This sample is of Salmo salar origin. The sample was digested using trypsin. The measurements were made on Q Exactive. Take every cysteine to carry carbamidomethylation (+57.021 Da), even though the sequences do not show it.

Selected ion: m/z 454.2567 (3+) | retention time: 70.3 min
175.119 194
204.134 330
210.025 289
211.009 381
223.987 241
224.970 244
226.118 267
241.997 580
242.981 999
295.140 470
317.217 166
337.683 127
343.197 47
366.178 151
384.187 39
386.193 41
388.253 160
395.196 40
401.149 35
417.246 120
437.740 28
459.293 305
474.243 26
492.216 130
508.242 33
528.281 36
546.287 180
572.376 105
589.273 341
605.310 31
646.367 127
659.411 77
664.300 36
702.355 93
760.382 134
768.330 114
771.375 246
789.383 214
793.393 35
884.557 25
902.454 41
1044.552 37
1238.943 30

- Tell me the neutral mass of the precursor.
  That works out to 1359.748 Da: (m/z − 1.00728) × 3.

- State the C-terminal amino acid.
  That is lysine (K).

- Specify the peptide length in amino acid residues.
  A total of 13 residues.

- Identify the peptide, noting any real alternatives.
  PGRYDLSLAALGK
Confidence in the match: 99%
Runners-up: none

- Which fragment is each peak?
  y2 (204.134), b5(2+) (295.140), y3 (317.217), internal-SLAA (343.197), b7-18(2+) (386.193), y4 (388.253), b7(2+) (395.196), y5 (459.293), b4 (474.243), internal-GRYD (492.216), y6 (572.376), b5 (589.273), y7 (659.411), b6 (702.355), b7-18 (771.375), b7 (789.383), b10 (1044.552)

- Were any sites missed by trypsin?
  The number of missed sites is 1: after R3.